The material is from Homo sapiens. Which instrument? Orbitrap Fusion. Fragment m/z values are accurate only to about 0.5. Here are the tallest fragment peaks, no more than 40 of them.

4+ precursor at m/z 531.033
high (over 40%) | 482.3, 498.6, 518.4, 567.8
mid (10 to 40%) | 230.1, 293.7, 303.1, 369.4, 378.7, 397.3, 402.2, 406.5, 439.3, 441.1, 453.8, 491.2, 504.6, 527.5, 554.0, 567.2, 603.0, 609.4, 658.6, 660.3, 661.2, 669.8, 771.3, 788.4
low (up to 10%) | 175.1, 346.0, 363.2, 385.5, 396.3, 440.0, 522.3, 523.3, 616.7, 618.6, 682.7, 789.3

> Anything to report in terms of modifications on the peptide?
Affirmative: a TMT 6/10/11-plex tag on the N-terminus, a TMT 6/10/11-plex tag on K1 and phosphorylation on S3.

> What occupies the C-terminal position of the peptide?
Residue: arginine (R).

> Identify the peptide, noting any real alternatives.
1. (+229.16)-K(+229.16)HS(+79.97)LEVTQEEVQR | almost certain

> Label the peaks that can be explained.
175.1 y1, 303.1 y2, 402.2 y3, 660.3 y5, 788.4 y6, 616.7 b6 2+, 397.3 b3-H3PO4 2+, 453.8 b4-H3PO4 2+, 518.4 b5-H3PO4 2+, 618.6 b7-H3PO4 2+, 682.7 b8-H3PO4 2+, 498.6 b9-H3PO4 3+, 661.2 y5 M+1